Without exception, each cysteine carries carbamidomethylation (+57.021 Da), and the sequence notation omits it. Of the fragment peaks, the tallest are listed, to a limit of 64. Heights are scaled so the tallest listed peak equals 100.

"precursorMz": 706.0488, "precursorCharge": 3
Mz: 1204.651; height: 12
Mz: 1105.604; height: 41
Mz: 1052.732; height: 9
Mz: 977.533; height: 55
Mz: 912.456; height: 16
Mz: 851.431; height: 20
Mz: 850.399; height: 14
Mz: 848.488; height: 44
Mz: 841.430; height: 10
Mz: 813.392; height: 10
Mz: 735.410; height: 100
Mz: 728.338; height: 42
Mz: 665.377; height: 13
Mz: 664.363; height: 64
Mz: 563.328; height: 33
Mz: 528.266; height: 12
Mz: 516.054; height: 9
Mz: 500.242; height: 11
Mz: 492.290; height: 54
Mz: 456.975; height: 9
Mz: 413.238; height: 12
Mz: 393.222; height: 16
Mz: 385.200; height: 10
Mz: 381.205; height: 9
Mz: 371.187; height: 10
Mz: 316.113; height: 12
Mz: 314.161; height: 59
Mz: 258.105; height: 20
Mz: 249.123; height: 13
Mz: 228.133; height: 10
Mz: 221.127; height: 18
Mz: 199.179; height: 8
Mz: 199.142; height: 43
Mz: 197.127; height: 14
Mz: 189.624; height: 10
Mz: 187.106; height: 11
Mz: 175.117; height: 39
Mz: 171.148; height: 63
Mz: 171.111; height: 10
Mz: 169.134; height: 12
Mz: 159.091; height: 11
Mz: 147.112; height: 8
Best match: VVDVADEIAVQELATAVFAR [almost certain, 99%]
Modified residues: none; Calculated mass: 2115.1212 Da; Mass error: +1.6 ppm; Matched intensity: 71%; Source protein: Uncharacterized protein (PTTT1_LOCUS54637, A0A8J9X900); Observed mass: 2115.125 Da; Order not fixed by the main ion series: D3-V4, A5-E7, F18-A19
Assigned peaks: y1 175.117 | y3 393.222 | y4 492.290 | y5 563.328 | y6 664.363 | y7 735.410 | y8 848.488 | y9 977.533 | y10 1105.604 | y11 1204.651 | b2 199.142 | b4 413.238 | b7 728.338 | b8 841.430 | b9 912.456 | a2 171.148 | internal VA 171.111 | internal VQ 228.133 | internal QE 258.105 | internal ADE 316.113 | internal QEL 371.187

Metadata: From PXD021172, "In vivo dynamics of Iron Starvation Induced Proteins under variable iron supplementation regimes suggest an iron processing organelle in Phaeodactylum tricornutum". The sample derives from Phaeodactylum tricornutum. Cleaved with trypsin. These spectra were measured on Q Exactive Plus.